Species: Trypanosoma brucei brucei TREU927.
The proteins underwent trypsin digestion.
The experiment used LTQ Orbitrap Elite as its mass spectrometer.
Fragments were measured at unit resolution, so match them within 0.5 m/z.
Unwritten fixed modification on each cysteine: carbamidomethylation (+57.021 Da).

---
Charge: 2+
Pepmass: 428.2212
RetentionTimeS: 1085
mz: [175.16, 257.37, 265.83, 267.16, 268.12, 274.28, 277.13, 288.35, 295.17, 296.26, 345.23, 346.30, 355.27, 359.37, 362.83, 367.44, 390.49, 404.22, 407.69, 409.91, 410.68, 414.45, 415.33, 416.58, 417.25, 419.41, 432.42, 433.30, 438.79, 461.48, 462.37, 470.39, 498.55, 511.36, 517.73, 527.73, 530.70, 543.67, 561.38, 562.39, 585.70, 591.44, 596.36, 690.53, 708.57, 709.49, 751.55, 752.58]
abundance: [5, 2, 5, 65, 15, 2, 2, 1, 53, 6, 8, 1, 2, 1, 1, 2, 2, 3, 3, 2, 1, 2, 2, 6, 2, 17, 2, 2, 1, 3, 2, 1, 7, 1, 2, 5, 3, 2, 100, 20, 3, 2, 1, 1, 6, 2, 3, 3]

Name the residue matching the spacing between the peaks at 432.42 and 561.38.
A gap of 128.96 fits glutamate (E), residue mass 129.04.

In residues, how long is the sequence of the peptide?
Length: 7 residues.

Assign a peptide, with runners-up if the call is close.
- FFESAVR, probability 99%

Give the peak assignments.
y1 = 175.16 | a2 = 267.16 | y2 = 274.28 | b2-18 = 277.13 | b2 = 295.17 | y3 = 345.23 | prec-18^2+ = 419.41 | y4 = 432.42 | y5 = 561.38 | y5 iso1 = 562.39

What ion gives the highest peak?
The ion at m/z 561.38 is y5, corresponding to the last 5 residues (ESAVR), charge 1+.